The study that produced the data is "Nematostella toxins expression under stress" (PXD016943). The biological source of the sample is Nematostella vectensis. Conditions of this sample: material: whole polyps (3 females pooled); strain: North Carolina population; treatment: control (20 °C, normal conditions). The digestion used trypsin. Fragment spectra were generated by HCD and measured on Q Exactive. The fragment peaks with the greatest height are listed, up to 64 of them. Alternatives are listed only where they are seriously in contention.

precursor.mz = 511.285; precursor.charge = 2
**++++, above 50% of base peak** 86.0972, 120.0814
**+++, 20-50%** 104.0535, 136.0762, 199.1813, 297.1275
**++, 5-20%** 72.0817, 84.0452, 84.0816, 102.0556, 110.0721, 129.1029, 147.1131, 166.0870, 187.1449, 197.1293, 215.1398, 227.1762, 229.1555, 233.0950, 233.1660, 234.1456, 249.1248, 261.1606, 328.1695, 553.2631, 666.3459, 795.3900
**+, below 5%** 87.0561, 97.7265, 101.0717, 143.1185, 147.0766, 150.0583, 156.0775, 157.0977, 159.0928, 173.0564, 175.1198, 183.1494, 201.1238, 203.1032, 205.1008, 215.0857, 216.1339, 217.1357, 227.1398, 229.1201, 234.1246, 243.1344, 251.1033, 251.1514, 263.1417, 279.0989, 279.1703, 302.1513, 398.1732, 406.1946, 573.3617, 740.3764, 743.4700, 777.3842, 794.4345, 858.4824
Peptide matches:
- LIELFGDSK: very strong
Modified residues: none; Intensity explained: 55%; Backbone bonds with an ion: 6 of 8; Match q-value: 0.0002; From protein: Dystroglycan 1 (NEMVEDRAFT_v1g244701, A7SEJ5); Protein positions: 1384-1392; Measured neutral mass: 1020.555 Da; Order not shown by the fragments: G6-D7
Peak assignments: 147.1131 = y1; 234.1456 = y2; 406.1946 = y4; 553.2631 = y5; 666.3459 = y6; 795.3900 = y7; 227.1762 = b2; 129.1029 = y1-H2O; 216.1339 = y2-H2O; 777.3842 = y7-H2O; 199.1813 = a2; 173.0564 = int GD; 215.1398 = int IE-CO; 233.1660 = int LF-CO; 243.1344 = int IE; 261.1606 = int LF; 84.0452 = imm E-H2O; 84.0816 = imm K-NH3; 86.0972 = imm L/I; 102.0556 = imm E; 120.0814 = imm F